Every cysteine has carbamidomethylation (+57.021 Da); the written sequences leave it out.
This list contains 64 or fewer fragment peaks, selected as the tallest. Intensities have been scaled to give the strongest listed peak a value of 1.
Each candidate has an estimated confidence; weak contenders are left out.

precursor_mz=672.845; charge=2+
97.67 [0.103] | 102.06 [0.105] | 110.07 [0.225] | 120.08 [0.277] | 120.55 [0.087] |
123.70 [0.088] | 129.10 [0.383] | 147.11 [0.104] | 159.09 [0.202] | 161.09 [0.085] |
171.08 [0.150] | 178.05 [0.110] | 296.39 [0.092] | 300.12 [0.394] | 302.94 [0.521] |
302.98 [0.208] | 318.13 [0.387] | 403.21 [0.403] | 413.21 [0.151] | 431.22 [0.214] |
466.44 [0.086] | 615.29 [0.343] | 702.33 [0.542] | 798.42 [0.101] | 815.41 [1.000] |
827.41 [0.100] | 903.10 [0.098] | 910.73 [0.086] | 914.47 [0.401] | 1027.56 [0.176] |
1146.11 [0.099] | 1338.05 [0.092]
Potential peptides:
* STELVLSPDMPR, high
Mods: none
Share of listed intensity explained: 59%
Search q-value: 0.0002
Protein's organism: Homo sapiens
Measured neutral mass: 1343.675 Da
Stretches of unproven order: S1-E3, P8-D9, M10-R12
Explained peaks: 403.21 y3 | 615.29 y5 | 702.33 y6 | 815.41 y7 | 914.47 y8 | 1027.56 y9 | 318.13 b3 | 431.22 b4 | 171.08 b2-H2O | 300.12 b3-H2O | 413.21 b4-H2O | 161.09 a2 | 102.06 E immonium

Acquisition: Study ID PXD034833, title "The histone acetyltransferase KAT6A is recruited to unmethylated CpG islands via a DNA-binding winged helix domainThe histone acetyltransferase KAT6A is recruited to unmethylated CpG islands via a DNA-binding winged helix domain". Organism: Homo sapiens. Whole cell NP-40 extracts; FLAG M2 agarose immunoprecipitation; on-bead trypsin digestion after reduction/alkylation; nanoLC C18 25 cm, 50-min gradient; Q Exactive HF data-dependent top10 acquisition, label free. Experimental condition: strain: HEK293; material: cells; extract: FLAG immunoprecipitation. Enzyme: trypsin. Setup: Q Exactive HF, HCD.